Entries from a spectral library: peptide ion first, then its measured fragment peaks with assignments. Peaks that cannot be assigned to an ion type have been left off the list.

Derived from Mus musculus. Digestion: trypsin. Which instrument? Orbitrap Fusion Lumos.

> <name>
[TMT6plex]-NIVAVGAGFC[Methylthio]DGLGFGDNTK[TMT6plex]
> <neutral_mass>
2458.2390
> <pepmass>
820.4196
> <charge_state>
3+
120.081 [100.0] Imm-F
177.102 [15.1] int. GF-CO
186.087 [6.1] int. GAG
205.097 [9.3] int. GF
228.134 [6.8] int. AVG
230.170 [60.9] whole tag
322.052 [5.4] int. C[Methylthio]DG
343.161 [4.4] int. DGLG
344.213 [19.7] b1
376.275 [84.8] y1
429.302 [9.2] a2
457.296 [42.3] b2
459.312 [5.3] y2-H2O
477.323 [28.6] y2
528.370 [6.7] a3
531.793 [5.1] y8-H2O 2+
556.365 [55.3] b3
591.365 [42.9] y3
627.402 [92.3] b4
698.475 [9.2] a5
706.392 [16.0] y4
726.470 [66.2] b5
745.401 [4.9] y5-H2O
746.389 [11.2] y5-NH3
763.414 [80.1] y5
783.491 [46.0] b6
854.528 [33.4] b7
893.454 [4.3] y6-NH3
910.481 [25.5] y6
911.549 [73.2] b8
949.491 [4.5] y7-H2O
950.482 [4.8] y7-NH3
967.503 [66.8] y7
1030.624 [11.9] a9
1058.617 [18.9] b9
1080.587 [10.9] y8
1137.607 [11.0] y9
1207.616 [10.5] b10
1235.615 [5.0] y10-NH3
1252.637 [9.8] y10
1379.660 [7.0] b12
1401.628 [8.8] y11
Confidence: confident, 99%

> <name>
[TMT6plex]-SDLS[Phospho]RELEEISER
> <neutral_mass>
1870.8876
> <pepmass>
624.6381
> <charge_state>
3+
175.119 [3.9] y1
385.721 [1.3] b5-H3PO4 2+
391.194 [1.0] y3
432.229 [7.0] b2
504.277 [2.0] y4
571.306 [1.7] b8-H3PO4 2+
591.977 [100.0] precursor-H3PO4 3+
633.320 [2.3] y5
635.827 [4.6] b9-H3PO4 2+
671.852 [12.7] y11-H3PO4 2+
692.369 [1.9] b10-H3PO4 2+
735.885 [2.2] b11-H3PO4 2+
762.362 [2.5] y6
800.406 [4.1] b12-H3PO4 2+
875.446 [1.9] y7
1004.488 [1.7] y8
Confidence: confident, 99%

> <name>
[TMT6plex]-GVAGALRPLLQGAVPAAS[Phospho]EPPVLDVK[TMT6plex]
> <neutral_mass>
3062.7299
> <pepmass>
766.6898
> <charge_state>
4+
102.055 [7.4] Imm-E
169.097 [6.5] int. PA
169.133 [8.5] int. VP-CO
197.128 [8.4] int. VP
230.170 [25.0] whole tag
240.134 [5.6] int. PAA
294.181 [11.3] int. PPV
376.275 [64.1] y1
386.260 [5.3] b2
407.265 [5.8] int. PPVL
425.238 [4.9] int. PVLD
450.291 [12.7] y6 2+
475.344 [36.7] y2
498.818 [100.0] y7 2+
522.291 [6.4] int. PPVLD
589.384 [4.6] b10 2+
590.371 [36.4] y3
653.411 [4.8] b11 2+
681.925 [17.5] b12 2+
703.452 [61.6] y4
717.443 [80.5] b13 2+
802.522 [10.4] y5
815.503 [5.7] b15 2+
837.519 [5.3] b7-NH3
851.022 [23.1] b16 2+
886.539 [8.5] b17 2+
899.576 [45.0] y6
921.051 [18.1] b18-H3PO4 2+
985.572 [50.2] b19-H3PO4 2+
986.074 [66.5] b19-H3PO4 2+ iso1
996.629 [21.1] y7
1433.878 [4.7] b13
1504.952 [9.0] a14
1532.948 [14.1] b14
Confidence: confident, 99%

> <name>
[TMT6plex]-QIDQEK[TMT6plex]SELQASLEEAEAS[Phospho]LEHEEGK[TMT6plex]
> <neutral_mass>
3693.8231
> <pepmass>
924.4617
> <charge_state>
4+
102.055 [12.3] Imm-E
110.071 [58.0] Imm-H
230.170 [97.7] whole tag
358.228 [28.4] b1
376.275 [100.0] y1
414.723 [40.0] y5 2+
433.297 [72.1] y2
471.312 [31.7] b2
562.339 [67.1] y3
586.340 [51.0] b3
600.852 [16.4] b6 2+
691.381 [89.8] y4
708.887 [21.2] b8 2+
765.432 [14.2] b9 2+
820.954 [12.9] b10-NH3 2+
828.440 [54.1] y5
899.493 [19.3] b12-H2O 2+
908.496 [18.2] b12 2+
939.476 [22.0] y6-H2O
957.483 [42.0] y6
1029.559 [14.6] b14 2+
1030.056 [23.4] b14 2+ iso1
1070.561 [19.7] y7
1085.575 [17.0] b15-NH3 2+
1121.087 [14.6] b16-NH3 2+
1139.581 [13.8] y8-H3PO4
1264.148 [14.1] b19-H3PO4 2+
1339.670 [16.2] y10-H3PO4
Confidence: fairly confident, 95%

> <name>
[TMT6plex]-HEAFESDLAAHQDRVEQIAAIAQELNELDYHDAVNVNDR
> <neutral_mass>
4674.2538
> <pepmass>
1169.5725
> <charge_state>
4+
101.071 [6.6] Imm-Q
110.071 [26.1] Imm-H
120.081 [6.7] Imm-F
175.119 [43.4] y1
200.102 [10.3] int. AQ
230.170 [61.3] whole tag
244.093 [10.1] int. QD
253.093 [10.2] int. HD
258.108 [11.9] int. EQ
301.129 [8.5] int. YH
367.229 [21.8] b1
404.189 [16.7] y3
416.156 [8.1] int. DYH
496.271 [31.5] b2
503.256 [12.5] y4
520.249 [33.0] y9 2+
523.242 [25.3] b7 2+
567.309 [19.9] b3
579.784 [11.3] b8 2+
601.780 [10.7] y10 2+
615.302 [8.5] b9 2+
617.300 [37.1] y5
659.294 [9.1] y11 2+
689.004 [8.6] b16 3+
714.377 [12.2] b4
716.369 [20.3] y6
731.689 [60.1] b17 3+
769.384 [33.2] b18 3+
780.356 [6.5] y13 2+
787.405 [85.9] y7
793.062 [53.4] b19 3+
816.741 [77.3] b20 3+
843.419 [7.5] b5
854.435 [15.8] b21 3+
878.114 [10.9] b22 3+
885.411 [6.7] y8-NH3
902.432 [69.4] y8
918.943 [13.0] b14 2+
920.803 [8.7] b23 3+
963.815 [9.7] b24 3+
1033.001 [22.7] b16 2+
1039.491 [45.3] y9
1045.477 [54.8] b7
1057.988 [7.4] y18 2+
1097.028 [32.6] b17 2+
1153.573 [27.5] b18 2+
1158.567 [12.8] b8
1165.319 [8.3] precursor-NH3 4+
1189.089 [47.9] b19 2+
1202.556 [48.7] y10
1215.600 [6.7] b20-H2O 2+
1224.608 [100.0] b20 2+
1229.599 [12.8] b9
1281.150 [33.5] b21 2+
1300.640 [13.5] b10
1316.668 [22.9] b22 2+
1317.579 [46.2] y11
1380.692 [17.2] b23 2+
1430.663 [25.3] y12
1445.221 [13.7] b24 2+
1541.697 [11.6] y13-H2O
1559.710 [11.6] y13
1656.725 [7.4] y14-NH3
1673.745 [24.8] y14
1786.835 [11.3] y15
Confidence: confident, 99%